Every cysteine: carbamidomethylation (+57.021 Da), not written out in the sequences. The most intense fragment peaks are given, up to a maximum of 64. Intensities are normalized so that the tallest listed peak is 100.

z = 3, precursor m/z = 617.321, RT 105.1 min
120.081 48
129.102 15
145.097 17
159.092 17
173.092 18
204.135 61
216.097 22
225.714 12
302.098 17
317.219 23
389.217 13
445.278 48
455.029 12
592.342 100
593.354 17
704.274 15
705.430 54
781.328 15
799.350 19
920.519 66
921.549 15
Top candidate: ATTEDGELISQLFGAIGK - 0.90
Modified residues: none | Monoisotopic mass: 1848.9469 Da | Explained intensity: 86% | Bonds covered: 8 of 17
Assigned peaks: Imm-F 120.081, y_1-H2O 129.102, a_2 145.097, b_2 173.092, y_2 204.135, internal SQ 216.097, internal EDG 302.098, y_3 317.219, internal QLF 389.217, y_5 445.278, y_6 592.342, b_7 704.274, y_7 705.430, b_8-H2O 799.350, y_9 920.519

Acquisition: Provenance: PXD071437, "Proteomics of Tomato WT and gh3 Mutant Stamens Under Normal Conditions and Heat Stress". The sample was obtained from Solanum lycopersicum. Conditions of this sample: strain: Micro-Tom; material: stamens from 10 mm floral buds. Protease for the digest: trypsin. The experiment used Q Exactive as its mass spectrometer.